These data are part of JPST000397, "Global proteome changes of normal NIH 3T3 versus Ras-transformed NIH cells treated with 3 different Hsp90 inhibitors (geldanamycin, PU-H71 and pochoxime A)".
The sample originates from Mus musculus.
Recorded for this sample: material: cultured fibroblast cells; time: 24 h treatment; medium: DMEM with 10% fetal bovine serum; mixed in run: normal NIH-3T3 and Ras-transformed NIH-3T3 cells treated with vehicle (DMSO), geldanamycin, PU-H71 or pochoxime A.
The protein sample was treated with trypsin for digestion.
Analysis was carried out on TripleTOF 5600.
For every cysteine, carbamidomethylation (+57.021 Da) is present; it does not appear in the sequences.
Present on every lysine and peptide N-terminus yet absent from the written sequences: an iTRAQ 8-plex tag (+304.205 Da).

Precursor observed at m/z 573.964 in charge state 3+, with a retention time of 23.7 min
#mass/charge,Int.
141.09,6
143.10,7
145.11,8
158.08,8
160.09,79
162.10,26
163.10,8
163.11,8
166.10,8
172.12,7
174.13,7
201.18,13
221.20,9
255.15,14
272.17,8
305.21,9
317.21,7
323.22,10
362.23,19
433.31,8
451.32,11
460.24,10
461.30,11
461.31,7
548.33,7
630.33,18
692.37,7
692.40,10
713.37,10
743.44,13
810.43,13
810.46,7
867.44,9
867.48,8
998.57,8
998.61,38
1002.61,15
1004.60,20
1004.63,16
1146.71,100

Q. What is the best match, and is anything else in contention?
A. GVSSGPGPM(+15.99)GLMGPR
Estimated probability: 98%

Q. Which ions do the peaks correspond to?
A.
  255.15 y(2)-NH3
  272.17 y(2)
  362.23 b(1)
  433.31 a(2)
  460.24 y(4)
  461.30 b(2)
  548.33 b(3)
  630.33 y(6)
  713.37 y(7)-CH4SO
  810.43 y(8)-CH4SO
  867.44 y(9)-CH4SO